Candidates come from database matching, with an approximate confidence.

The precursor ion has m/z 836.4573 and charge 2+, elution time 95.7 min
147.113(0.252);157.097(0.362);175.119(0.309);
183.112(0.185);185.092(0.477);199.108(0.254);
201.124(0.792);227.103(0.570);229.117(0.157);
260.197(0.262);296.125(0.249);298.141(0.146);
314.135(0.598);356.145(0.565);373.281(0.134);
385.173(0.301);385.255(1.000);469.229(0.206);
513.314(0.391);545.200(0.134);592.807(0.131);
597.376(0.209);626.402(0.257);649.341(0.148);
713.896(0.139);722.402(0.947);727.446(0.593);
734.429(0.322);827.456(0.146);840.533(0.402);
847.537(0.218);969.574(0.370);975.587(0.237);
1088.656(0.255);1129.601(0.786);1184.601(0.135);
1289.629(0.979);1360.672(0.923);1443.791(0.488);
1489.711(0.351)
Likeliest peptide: EVPEELQLHSHLLK
Probability correct: 99%
PTMs: none; Formula: C75H122N20O23; Calculated mass: 1670.8992 Da; Mass error: +0.5 ppm; Protein's organism: Rattus norvegicus; Neutral mass: 1670.900 Da; Cleavage: one end was not made by the enzyme
Ions assigned: 147.113 y1, 260.197 y2, 373.281 y3, 597.376 y5, 734.429 y6, 1088.656 y9, 1443.791 y12, 722.402 y12²⁺, 229.117 b2, 713.896 y12-NH3²⁺, 201.124 a2, 827.456 precursor-H2O²⁺, 356.145 internal PEE, 469.229 internal PEEL

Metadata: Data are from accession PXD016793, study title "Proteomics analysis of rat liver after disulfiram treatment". Material from Rattus norvegicus was analysed. Conditions of this sample: strain: Sprague-Dawley; material: liver; treatment: disulfiram; dose: 100 mg/kg body weight; medium: standard diet; time: 12 weeks. The digesting enzyme was trypsin. Instrument: Q Exactive, HCD.